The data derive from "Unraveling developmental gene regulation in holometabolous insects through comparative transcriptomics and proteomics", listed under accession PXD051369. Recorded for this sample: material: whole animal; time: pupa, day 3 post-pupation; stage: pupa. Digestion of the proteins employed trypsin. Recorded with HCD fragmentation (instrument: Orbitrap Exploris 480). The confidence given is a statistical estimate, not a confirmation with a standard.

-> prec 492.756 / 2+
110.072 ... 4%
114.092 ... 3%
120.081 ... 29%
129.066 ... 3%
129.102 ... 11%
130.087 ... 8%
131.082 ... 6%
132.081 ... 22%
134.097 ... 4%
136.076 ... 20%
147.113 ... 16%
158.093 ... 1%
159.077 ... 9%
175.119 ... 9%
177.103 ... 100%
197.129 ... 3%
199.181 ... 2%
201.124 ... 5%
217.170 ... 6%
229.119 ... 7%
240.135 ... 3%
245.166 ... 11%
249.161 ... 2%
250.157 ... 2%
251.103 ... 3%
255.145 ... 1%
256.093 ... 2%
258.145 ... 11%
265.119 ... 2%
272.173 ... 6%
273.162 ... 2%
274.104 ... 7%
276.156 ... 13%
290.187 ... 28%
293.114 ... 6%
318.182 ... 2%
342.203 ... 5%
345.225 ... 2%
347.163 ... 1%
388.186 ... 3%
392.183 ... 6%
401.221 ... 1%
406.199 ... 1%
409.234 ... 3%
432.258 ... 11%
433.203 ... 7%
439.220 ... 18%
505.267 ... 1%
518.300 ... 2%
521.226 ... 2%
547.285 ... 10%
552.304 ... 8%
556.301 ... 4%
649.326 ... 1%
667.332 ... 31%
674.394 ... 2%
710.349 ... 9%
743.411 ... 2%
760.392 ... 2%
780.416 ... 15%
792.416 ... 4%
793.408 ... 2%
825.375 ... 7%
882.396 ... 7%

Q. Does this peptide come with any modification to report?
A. Yes, the peptide carries carbamidomethylation on the N-terminus.

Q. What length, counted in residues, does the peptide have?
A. Its length is 7 residues.

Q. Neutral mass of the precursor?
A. Mass (neutral) 983.497 Da, computed as (m/z − 1.00728) × 2.

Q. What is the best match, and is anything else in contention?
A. (+57.02)-FLDIYEK
Confidence: probable, 85%

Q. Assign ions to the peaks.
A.
120.081,immonium F
129.102,y_1-H2O
130.087,y_1-NH3
136.076,immonium Y
147.113,y_1
177.103,a_1
201.124,LD-CO internal
229.119,LD internal
258.145,y_2-H2O
265.119,YE-CO internal
276.156,y_2
290.187,a_2
293.114,YE internal
318.182,b_2
342.203,LDI internal
388.186,IYE-H2O internal
392.183,DIY internal
406.199,IYE internal
439.220,y_3
505.267,LDIY internal
521.226,DIYE internal
552.304,y_4
649.326,y_5-H2O
667.332,y_5
780.416,y_6

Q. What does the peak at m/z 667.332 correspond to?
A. You are looking at y_5 at m/z 667.332, which corresponds to the last 5 residues (DIYEK), charge 1+.

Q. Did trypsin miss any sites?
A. Count: 0.